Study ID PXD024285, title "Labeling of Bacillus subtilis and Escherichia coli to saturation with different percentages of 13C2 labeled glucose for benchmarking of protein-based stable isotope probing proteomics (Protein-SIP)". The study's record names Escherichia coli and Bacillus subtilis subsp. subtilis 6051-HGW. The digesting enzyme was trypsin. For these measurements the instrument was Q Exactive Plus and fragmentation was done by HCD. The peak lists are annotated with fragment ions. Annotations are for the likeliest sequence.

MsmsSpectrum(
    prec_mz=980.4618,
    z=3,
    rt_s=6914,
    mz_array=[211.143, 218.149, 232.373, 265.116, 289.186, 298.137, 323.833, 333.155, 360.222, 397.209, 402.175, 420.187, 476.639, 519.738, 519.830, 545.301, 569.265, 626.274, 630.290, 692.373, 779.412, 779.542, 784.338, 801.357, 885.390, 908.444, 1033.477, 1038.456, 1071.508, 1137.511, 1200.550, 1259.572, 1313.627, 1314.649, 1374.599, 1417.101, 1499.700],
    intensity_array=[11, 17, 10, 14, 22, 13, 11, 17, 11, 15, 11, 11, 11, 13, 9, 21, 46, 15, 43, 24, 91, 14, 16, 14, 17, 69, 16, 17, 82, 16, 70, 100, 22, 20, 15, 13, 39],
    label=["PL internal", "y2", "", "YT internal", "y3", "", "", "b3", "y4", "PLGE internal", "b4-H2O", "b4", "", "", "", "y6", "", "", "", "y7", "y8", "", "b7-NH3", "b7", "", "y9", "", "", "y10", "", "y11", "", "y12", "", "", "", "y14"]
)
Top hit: FNASFAYTVDGGPLGELEYESFNAAAAK
Certainty: 0.99
Monoisotopic mass: 2938.3661 Da
Mass error: -0.9 ppm
Intensity explained: 59%
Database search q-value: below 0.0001
From protein: Peptidase T (pepT, P55179)
Species: Bacillus subtilis